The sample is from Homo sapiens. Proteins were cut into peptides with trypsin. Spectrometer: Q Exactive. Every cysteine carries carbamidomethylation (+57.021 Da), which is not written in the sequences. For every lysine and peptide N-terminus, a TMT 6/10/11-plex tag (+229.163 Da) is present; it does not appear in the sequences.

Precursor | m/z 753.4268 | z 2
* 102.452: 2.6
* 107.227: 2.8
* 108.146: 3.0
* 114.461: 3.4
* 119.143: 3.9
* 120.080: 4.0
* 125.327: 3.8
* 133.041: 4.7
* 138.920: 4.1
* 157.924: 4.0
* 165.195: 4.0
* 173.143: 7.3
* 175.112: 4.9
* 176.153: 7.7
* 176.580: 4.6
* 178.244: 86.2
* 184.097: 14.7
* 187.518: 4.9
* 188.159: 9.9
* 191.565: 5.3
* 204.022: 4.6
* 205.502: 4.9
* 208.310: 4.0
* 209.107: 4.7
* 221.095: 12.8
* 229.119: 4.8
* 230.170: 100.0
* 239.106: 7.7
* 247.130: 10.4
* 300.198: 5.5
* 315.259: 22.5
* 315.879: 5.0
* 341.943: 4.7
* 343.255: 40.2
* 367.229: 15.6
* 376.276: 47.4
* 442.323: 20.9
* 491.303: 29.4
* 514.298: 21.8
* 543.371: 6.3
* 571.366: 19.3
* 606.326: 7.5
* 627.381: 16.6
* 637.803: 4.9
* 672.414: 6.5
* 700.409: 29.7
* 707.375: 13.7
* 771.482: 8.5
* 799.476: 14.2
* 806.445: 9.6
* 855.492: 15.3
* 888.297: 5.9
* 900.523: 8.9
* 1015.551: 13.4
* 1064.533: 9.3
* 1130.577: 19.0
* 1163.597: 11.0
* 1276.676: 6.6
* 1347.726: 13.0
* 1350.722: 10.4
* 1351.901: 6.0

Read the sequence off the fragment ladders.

Given a precursor m/z of 753.4268 and a charge of 2+, the neutral mass equals 1504.839 Da.

For the y series, read from the C-terminus and start from water plus a proton (19.018):
y1 376.276: +357.258 = K(+229.16)
y2 491.303: +115.027 = D
y3 606.326: +115.023 = D
y4 707.375: +101.049 = T
y5 806.445: +99.070 = V
y7 1064.533: +258.088 = a gap consistent with E + E
y8 1163.597: +99.064 = V
How far from the last y ion to MH+? 342.25 = L/I with the terminal +229.16

b series | from N-terminus | start H+ (1.007):
b1 343.255: +342.248 = L/I with the terminal +229.16
b2 442.323: +99.068 = V
b3 571.366: +129.043 = E
b4 700.409: +129.043 = E
b5 799.476: +99.067 = V
b6 900.523: +101.047 = T
b7 1015.551: +115.028 = D
b8 1130.577: +115.026 = D
Remainder from the last b ion to MH+ minus water: 357.26 = K(+229.16)

Match: LVEEVTDDK, calculated mass 1504.839 Da. The steps do not tell L from I, so the letters chosen there are not shown by the ladders.

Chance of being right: 0.99
Peak assignments: {"cleaved tag": 230.170, "a1": 315.259, "b1": 343.255, "y1": 376.276, "b2": 442.323, "y2": 491.303, "a3": 543.371, "b3": 571.366, "y3": 606.326, "a4": 672.414, "b4": 700.409, "y4": 707.375, "a5": 771.482, "b5": 799.476, "y5": 806.445, "b6": 900.523, "b7": 1015.551, "y7": 1064.533, "b8": 1130.577, "y8": 1163.597}